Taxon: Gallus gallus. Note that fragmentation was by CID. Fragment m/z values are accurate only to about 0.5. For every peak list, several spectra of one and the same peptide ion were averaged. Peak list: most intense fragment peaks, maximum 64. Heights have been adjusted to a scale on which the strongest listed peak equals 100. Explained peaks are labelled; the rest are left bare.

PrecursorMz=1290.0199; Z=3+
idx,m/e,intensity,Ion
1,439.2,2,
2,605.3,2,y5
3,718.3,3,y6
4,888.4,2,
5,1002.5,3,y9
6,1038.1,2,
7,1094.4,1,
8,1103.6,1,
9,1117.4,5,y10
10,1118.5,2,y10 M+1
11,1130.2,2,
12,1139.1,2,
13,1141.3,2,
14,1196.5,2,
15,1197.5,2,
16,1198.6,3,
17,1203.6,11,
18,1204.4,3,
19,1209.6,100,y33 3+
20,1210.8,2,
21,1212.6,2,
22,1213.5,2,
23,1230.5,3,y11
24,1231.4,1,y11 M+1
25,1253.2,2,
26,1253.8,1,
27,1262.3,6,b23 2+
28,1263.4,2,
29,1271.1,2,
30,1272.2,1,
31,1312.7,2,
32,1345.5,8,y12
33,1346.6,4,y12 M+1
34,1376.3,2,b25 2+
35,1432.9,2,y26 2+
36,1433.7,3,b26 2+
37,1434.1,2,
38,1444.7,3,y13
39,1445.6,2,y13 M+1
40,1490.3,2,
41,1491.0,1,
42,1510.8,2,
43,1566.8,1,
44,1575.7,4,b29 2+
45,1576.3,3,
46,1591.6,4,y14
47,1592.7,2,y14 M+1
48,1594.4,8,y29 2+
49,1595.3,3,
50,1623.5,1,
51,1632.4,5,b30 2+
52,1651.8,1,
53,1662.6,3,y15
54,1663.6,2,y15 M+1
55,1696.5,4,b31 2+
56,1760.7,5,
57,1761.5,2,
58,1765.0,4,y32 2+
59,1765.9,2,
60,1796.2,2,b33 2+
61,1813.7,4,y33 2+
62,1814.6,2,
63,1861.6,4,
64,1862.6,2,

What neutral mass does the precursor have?
It is 3867.038 Da, since (m/z − 1.00728) × 3 gives that value.

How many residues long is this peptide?
It has 35 residues.

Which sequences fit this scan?
1. ELPPEDPLLSAYIKVLGQEIAFVDIDNGIIQQAMK 99%

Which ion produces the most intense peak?
The identity of the m/z 1209.6 peak is y33 3+: the last 33 residues (PPEDPLLSAYIKVLGQEIAFVDIDNGIIQQAMK), charge 3+.

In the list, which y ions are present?
y5, y6, y9, y10, y11, y12, y13, y14, y15, y26, y29, y32 and y33.

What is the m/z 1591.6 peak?
The ion y14 accounts for m/z 1591.6: the last 14 residues (FVDIDNGIIQQAMK), charge 1+.